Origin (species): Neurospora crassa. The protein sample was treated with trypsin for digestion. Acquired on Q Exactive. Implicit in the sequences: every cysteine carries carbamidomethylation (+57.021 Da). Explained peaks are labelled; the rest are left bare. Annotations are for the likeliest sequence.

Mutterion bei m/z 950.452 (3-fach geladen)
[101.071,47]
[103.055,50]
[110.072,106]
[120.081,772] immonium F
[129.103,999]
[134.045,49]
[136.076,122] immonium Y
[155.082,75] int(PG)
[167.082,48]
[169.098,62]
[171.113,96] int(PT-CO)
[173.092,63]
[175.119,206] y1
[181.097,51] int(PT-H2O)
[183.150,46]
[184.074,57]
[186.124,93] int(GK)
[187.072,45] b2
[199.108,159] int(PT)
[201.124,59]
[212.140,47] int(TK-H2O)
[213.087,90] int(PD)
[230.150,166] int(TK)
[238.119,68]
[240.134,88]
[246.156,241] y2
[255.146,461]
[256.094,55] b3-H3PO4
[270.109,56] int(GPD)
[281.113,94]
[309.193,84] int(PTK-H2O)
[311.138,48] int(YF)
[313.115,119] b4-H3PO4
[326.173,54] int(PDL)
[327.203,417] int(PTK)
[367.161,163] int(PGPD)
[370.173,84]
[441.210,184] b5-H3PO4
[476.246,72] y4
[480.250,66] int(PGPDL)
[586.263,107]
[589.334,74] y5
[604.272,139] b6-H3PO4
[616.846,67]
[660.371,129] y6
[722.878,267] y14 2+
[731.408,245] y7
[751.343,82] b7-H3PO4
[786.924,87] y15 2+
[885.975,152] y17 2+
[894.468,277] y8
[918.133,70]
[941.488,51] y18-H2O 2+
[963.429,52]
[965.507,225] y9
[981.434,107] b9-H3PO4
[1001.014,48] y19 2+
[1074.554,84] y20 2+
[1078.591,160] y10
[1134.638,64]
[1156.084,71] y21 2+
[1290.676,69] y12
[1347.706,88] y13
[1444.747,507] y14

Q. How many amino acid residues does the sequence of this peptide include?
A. 26 residues in total.

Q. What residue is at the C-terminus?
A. That is arginine (R).

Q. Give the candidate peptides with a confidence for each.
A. ADS[Phospho]GKYFTEPTKPGPDLAYAAITEAR
Posterior probability: 0.99

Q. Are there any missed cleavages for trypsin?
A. Missed cleavage count: 1; located after K5.

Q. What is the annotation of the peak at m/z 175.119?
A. The signal at m/z 175.119 is annotated y1: the last residue (R), charge 1+.

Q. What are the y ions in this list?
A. y1, y2, y4, y5, y6, y7, y8, y9, y10, y12, y13, y14, y15, y17, y19, y20 and y21.